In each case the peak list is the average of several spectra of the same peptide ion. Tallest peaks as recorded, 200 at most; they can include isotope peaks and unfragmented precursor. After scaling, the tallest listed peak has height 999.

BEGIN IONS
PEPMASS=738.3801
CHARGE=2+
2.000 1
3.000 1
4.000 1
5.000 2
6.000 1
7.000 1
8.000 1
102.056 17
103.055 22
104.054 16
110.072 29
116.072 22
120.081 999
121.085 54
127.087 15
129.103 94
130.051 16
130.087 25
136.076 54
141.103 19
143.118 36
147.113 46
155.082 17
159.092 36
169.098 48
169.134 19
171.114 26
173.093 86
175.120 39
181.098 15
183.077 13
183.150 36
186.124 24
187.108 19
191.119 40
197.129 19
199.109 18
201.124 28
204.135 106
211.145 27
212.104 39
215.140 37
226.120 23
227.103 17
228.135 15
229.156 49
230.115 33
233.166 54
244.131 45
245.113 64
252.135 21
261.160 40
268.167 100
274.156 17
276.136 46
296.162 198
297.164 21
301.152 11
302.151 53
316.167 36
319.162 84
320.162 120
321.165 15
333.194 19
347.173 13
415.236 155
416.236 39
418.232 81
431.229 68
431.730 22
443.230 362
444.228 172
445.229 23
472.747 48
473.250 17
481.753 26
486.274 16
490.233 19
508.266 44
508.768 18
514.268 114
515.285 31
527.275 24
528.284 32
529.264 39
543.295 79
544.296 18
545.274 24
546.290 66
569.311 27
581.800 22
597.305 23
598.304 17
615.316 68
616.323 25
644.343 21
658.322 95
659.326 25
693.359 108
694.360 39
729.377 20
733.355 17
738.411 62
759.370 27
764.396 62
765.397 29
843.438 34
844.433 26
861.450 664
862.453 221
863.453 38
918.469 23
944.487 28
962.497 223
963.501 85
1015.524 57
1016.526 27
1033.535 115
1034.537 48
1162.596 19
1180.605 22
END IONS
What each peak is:
y1	147.113
y2	204.135
y3	319.162
y4	418.232
y5	546.290
y6	693.359
y7	764.396
y8	861.450
y8(2+)	431.229
y9	962.497
y9(2+)	481.753
y10	1033.535
y11	1180.605
b2	183.077
b3	296.162
b4	443.230
b5	514.268
b6	615.316
y1-18	129.103
y1-17	130.087
y2-18	186.124
y2-17	187.108
y3-18	301.152
y5-18	528.284
y5-17	529.264
y8-18	843.438
y9-18	944.487
y9-18(2+)	472.747
y10-18	1015.524
y10-18(2+)	508.266
y11-18	1162.596
y11-18(2+)	581.800
b6-18	597.305
a2	155.082
a3	268.167
a4	415.236
a5	486.274
prec-18(2+)	729.377
int(PA-28)	141.103
int(PA)	169.098
int(TP-28)	171.114
int(AT)	173.093
int(TP-18)	181.098
int(TP)	199.109
int(QV)	228.135
int(IF-28)	233.166
int(IF)	261.160
int(FQ)	276.136
int(FAT-18)	302.151
int(PAF)	316.167
int(FAT)	320.162
int(AFQ)	347.173
int(PAFQ)	444.228
int(FQVD)	490.233
int(PAFQV)	543.295
int(PAFQVD)	658.322
imm. F	120.081
imm. F 13C	121.085
b3 13C	297.164
int(FAT) 13C	321.165
a4 13C	416.236
y8(2+) 13C	431.730
int(PAFQ) 13C	445.229
y9-18(2+) 13C	473.250
y10-18(2+) 13C	508.768
int(PAFQV) 13C	544.296
b6-18 13C	598.304
b6 13C	616.323
int(PAFQVD) 13C	659.326
y6 13C	694.360
y7 13C	765.397
y8-18 13C	844.433
y8 13C	862.453
y8 13C2	863.453
y9 13C	963.501
y10-18 13C	1016.526
y10 13C	1034.537
Assignment: Q[Gln->pyro-Glu]AIFATPAFQVDGK (prob. 99%)
Theoretical neutral mass: 1474.7456 Da

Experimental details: Source species: Escherichia coli. The data were collected using HCD fragmentation.